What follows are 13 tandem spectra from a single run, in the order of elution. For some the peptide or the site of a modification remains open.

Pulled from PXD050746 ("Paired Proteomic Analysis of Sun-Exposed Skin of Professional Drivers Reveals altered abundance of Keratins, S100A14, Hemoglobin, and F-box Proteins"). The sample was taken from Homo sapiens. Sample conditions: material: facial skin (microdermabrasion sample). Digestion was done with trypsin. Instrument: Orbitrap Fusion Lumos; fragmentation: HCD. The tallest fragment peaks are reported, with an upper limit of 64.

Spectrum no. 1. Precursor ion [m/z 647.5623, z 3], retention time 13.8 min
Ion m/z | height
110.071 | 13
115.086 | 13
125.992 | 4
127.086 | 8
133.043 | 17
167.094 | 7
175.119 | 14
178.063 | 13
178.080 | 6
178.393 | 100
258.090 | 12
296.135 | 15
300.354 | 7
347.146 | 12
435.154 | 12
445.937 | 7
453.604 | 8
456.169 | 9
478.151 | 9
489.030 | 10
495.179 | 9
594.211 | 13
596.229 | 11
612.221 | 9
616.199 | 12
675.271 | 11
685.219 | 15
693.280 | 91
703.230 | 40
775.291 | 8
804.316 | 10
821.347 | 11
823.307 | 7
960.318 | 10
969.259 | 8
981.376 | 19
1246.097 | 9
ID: [Carbamidomethyl]-THC[Carbamidomethyl]C[Carbamidomethyl]SPC[Carbamidomethyl]C[Carbamidomethyl]QPTC[Carbamidomethyl]C[Carbamidomethyl]R
How sure: 60%
Not ruled out: TH[Carbamidomethyl]C[Carbamidomethyl]C[Carbamidomethyl]SPC[Carbamidomethyl]C[Carbamidomethyl]QPTC[Carbamidomethyl]C[Carbamidomethyl]R (15%)
Too few site-determining ions to place the modification firmly.
Fragment assignments (first sequence): 175.119 y1 | 495.179 y3 | 596.229 y4 | 693.280 y5 | 347.146 y5 2+ | 821.347 y6 | 981.376 y7 | 296.135 b2 | 456.169 b3 | 616.199 b4 | 703.230 b5 | 960.318 b7 | 478.151 y3-NH3 | 675.271 y5-H2O | 804.316 y6-NH3 | 685.219 b5-H2O | 258.090 int. PC[Carbamidomethyl] | 110.071 imm. H | 133.043 imm. C(cam)

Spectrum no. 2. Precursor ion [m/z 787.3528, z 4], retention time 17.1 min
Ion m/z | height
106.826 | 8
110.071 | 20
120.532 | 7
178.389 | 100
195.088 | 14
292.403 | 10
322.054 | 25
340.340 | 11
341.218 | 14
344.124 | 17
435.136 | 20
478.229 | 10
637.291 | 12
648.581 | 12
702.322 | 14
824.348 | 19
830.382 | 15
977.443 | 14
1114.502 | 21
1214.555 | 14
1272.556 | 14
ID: HGHSGYGQSTQ[Deamidated]TGSRSSRASHFQSHSSER isolated at M+2
How sure: 45%
Not ruled out: HGHSGYGQSTQTGSRSSRASHFQSHSSER isolated at M+3 (30%); HGHSGYGQ[Deamidated]STQTGSRSSRASHFQSHSSER isolated at M+2 (15%)
Deamidation and a 13C precursor both add about 1 Da.
Fragment assignments (first sequence): 478.229 y4 | 702.322 y6 | 830.382 y7 | 977.443 y8 | 1114.502 y9 | 1272.556 y11 | 195.088 b2 | 824.348 b8 | 110.071 imm. H

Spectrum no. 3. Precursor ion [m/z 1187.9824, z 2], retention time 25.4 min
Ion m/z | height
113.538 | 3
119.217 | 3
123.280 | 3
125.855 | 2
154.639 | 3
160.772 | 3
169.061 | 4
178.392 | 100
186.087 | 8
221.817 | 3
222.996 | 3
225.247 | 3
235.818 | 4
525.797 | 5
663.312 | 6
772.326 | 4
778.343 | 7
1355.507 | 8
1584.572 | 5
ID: GQVSSGTSSTQC[Carbamidomethyl]C[Carbamidomethyl]QEDLC[Carbamidomethyl]NEK
How sure: 60%
Fragment assignments: 663.312 y5 | 778.343 y6 | 1355.507 y10 | 186.087 b2 | 169.061 b2-NH3

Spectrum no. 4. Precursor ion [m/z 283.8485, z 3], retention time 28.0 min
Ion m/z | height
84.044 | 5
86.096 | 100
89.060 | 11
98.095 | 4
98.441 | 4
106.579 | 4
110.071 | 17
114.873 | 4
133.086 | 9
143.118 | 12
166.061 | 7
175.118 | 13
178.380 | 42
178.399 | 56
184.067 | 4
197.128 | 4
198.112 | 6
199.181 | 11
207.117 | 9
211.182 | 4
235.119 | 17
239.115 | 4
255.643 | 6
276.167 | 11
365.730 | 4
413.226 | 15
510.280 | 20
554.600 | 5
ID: LLIPHTR
How sure: 95%
Fragment assignments: 175.118 y1 | 276.167 y2 | 413.226 y3 | 207.117 y3 2+ | 510.280 y4 | 255.643 y4 2+ | 198.112 y3-H2O 2+ | 199.181 a2 | 235.119 int. PH | 239.115 int. HT | 86.096 imm. L/I | 110.071 imm. H

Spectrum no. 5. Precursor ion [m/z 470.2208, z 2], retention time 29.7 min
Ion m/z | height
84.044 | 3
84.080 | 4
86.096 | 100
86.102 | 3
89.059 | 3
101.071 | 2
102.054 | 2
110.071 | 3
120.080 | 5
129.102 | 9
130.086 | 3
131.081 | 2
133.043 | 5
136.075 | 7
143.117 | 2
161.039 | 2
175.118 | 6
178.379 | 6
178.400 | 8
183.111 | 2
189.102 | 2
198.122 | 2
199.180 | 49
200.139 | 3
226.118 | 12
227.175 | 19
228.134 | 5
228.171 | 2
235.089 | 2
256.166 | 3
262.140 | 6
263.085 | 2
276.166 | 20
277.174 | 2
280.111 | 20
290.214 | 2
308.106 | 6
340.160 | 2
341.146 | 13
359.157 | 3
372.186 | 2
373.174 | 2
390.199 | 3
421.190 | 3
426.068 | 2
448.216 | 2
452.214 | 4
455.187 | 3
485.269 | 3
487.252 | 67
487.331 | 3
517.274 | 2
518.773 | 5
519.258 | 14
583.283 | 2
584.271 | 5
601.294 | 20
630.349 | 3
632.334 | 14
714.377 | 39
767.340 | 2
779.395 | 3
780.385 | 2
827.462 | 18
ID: C[Carbamidomethyl]FLAGDTR
How sure: 85%
Fragment assignments: 175.118 y1 | 276.166 y2 | 448.216 y4 | 519.258 y5 | 632.334 y6 | 779.395 y7 | 308.106 b2 | 421.190 b3 | 133.043 a1 | 280.111 a2 | 86.096 imm. L/I | 120.080 imm. F

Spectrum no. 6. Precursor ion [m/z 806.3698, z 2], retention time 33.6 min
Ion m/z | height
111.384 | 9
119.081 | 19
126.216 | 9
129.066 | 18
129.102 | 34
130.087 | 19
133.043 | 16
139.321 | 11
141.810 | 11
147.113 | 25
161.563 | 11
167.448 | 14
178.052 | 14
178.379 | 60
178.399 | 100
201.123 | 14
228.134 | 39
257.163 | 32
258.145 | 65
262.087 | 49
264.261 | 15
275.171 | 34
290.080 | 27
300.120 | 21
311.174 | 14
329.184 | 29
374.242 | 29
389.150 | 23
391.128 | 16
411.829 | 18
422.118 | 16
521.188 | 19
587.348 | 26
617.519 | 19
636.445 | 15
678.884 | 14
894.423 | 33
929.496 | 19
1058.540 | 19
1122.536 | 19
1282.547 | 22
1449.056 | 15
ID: AGVTC[Carbamidomethyl]EVC[Carbamidomethyl]M[Oxidation]NVVQK isolated at M+1
How sure: 99%
Fragment assignments: 147.113 y1 | 275.171 y2 | 374.242 y3 | 587.348 y5 | 894.423 y7 | 1122.536 y9 | 1282.547 y10 | 129.066 b2 | 228.134 b3 | 329.184 b4 | 129.102 y1-H2O | 130.087 y1-NH3 | 257.163 y2-H2O | 258.145 y2-NH3 | 311.174 b4-H2O | 389.150 int. C[Carbamidomethyl]EV | 391.128 int. TC[Carbamidomethyl]E | 422.118 int. C[Carbamidomethyl]M[Oxidation]N | 521.188 int. VC[Carbamidomethyl]M[Oxidation]N | 133.043 imm. C(cam)

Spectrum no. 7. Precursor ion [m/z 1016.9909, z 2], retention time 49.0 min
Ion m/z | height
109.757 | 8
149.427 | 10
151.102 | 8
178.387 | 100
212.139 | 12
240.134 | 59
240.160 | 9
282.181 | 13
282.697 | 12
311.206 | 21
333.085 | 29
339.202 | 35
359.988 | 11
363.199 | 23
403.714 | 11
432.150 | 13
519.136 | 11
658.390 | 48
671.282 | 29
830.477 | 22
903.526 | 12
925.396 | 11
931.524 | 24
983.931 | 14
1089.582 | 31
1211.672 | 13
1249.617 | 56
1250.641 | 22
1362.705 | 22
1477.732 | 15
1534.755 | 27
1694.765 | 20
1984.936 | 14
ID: [Delta:H(2)C(2)]-GGVVC[Carbamidomethyl]GDLC[Carbamidomethyl]ASTTAPVVSTR
How sure: 85%
Fragment assignments: 363.199 y3 | 658.390 y6 | 830.477 y8 | 931.524 y9 | 1089.582 y11 | 1249.617 y12 | 1362.705 y13 | 1477.732 y14 | 1534.755 y15 | 240.134 b3 | 339.202 b4 | 671.282 b7 | 212.139 a3 | 311.206 a4 | 333.085 int. C[Carbamidomethyl]GD

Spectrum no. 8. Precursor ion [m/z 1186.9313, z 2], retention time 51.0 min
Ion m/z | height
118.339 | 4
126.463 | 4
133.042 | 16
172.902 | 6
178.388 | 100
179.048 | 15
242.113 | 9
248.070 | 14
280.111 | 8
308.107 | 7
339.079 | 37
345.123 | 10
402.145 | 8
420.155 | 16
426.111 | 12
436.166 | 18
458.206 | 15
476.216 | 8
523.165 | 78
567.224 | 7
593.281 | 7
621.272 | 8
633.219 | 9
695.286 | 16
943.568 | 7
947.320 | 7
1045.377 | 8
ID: [Carbamidomethyl]-TTC[Carbamidomethyl]FQPTC[Carbamidomethyl]VYSC[Carbamidomethyl]C[Carbamidomethyl]QPSC[Carbamidomethyl]C[Carbamidomethyl]
How sure: 35%
Fragment assignments: 179.048 y1 | 339.079 y2 | 426.111 y3 | 523.165 y4 | 420.155 b3 | 567.224 b4 | 695.286 b5 | 633.219 y5-H2O | 242.113 b2-H2O | 402.145 b3-H2O | 248.070 int. SC[Carbamidomethyl] | 280.111 int. C[Carbamidomethyl]F-CO | 308.107 int. C[Carbamidomethyl]F | 345.123 int. PSC[Carbamidomethyl] | 436.166 int. C[Carbamidomethyl]FQ | 458.206 int. PTC[Carbamidomethyl]V | 621.272 int. PTC[Carbamidomethyl]VY | 133.042 imm. C(cam)

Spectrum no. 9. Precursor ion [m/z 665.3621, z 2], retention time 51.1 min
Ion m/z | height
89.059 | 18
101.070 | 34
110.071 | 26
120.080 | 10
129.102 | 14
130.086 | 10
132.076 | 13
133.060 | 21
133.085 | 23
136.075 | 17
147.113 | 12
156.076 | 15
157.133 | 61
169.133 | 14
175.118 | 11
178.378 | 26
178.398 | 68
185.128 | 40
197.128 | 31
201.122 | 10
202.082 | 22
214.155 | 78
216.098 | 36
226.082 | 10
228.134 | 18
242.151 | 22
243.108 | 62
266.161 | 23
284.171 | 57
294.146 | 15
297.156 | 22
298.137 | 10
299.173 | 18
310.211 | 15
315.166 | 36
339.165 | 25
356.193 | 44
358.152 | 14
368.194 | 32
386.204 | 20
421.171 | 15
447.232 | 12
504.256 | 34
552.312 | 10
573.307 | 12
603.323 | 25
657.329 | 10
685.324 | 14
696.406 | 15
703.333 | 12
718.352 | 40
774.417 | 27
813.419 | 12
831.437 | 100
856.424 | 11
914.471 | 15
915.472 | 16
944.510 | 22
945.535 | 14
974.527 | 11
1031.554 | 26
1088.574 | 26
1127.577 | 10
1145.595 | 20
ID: not identified

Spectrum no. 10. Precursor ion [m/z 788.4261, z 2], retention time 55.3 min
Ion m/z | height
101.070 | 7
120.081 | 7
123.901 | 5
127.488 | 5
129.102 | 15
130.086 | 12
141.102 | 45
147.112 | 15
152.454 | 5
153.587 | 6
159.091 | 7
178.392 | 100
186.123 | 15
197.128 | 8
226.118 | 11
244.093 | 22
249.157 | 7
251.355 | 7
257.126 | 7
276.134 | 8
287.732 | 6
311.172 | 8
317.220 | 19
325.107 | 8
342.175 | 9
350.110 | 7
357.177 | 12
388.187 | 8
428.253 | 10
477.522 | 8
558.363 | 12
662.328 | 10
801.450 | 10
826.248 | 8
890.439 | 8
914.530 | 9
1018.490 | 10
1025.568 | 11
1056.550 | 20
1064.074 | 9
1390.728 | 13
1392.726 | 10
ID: [Carbamidomethyl]-KGGSFQLNELQGLK
How sure: 35%
Fragment assignments: 147.112 y1 | 317.220 y3 | 558.363 y5 | 801.450 y7 | 914.530 y8 | 1390.728 y13 | 186.123 b1 | 662.328 b6 | 1018.490 b9 | 129.102 y1-H2O | 130.086 y1-NH3 | 428.253 y4-NH3 | 1025.568 y9-NH3 | 226.118 b2-NH3 | 357.177 int. LNE | 101.070 imm. Q | 120.081 imm. F

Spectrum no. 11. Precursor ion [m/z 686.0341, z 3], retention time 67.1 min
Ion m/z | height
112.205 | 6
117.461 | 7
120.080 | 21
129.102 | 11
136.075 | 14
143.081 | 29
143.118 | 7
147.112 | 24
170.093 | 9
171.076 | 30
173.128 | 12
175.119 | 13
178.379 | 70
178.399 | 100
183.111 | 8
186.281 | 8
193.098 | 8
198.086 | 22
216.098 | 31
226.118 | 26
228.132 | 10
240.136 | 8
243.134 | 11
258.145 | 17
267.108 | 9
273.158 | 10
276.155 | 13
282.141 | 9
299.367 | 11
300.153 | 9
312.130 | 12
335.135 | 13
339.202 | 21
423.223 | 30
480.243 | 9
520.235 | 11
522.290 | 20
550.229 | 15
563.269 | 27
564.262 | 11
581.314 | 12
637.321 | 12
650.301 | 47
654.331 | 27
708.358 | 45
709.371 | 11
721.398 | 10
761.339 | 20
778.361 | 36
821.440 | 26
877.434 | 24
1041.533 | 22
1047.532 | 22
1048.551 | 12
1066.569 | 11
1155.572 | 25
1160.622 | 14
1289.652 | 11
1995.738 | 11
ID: VTDPQLLELGLVQSPD[Dehydrated]GHR
How sure: 85%
Fragment assignments: 175.119 y1 | 563.269 y5 | 282.141 y5 2+ | 650.301 y6 | 778.361 y7 | 877.434 y8 | 1047.532 y10 | 1160.622 y11 | 1289.652 y12 | 1066.569 b10 | 761.339 y7-NH3 | 183.111 b2-H2O | 637.321 b6-NH3 | 1048.551 b10-H2O | 173.128 a2 | 339.202 int. PQL

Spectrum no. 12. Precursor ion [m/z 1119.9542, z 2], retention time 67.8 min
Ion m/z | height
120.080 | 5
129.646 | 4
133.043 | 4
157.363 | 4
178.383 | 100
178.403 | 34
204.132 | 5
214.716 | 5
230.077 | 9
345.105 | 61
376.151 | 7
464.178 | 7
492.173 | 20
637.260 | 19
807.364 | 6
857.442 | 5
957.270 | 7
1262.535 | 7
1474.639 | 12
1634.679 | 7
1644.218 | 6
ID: [Carbamidomethyl]-DGDFIC[Carbamidomethyl]PDYYEAVC[Carbamidomethyl]GTDGK
How sure: 70%
Fragment assignments: 204.132 y2 | 637.260 y6 | 807.364 y8 | 1262.535 y11 | 230.077 b2 | 345.105 b3 | 492.173 b4 | 464.178 a4 | 376.151 int. PDY | 120.080 imm. F | 133.043 imm. C(cam)

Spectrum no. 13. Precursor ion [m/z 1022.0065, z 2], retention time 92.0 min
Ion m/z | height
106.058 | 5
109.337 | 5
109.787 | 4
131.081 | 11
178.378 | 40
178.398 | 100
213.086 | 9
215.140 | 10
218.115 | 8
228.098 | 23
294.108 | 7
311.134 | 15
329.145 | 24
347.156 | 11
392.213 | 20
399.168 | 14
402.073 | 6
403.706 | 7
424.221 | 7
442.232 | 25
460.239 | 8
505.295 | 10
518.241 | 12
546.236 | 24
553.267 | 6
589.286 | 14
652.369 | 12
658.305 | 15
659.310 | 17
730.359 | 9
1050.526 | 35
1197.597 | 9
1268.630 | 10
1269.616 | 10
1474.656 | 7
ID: [Carbamidomethyl]-TSTLESVAFPDWFIASSK
How sure: 75%
Fragment assignments: 392.213 y4 | 505.295 y5 | 652.369 y6 | 1050.526 y9 | 1197.597 y10 | 1268.630 y11 | 347.156 b3 | 460.239 b4 | 589.286 b5 | 228.098 b2-H2O | 329.145 b3-H2O | 442.232 b4-H2O | 658.305 b6-H2O | 131.081 a1 | 218.115 a2 | 213.086 int. PD | 215.140 int. TL | 399.168 int. PDW | 546.236 int. FPDW | 730.359 int. PDWFIA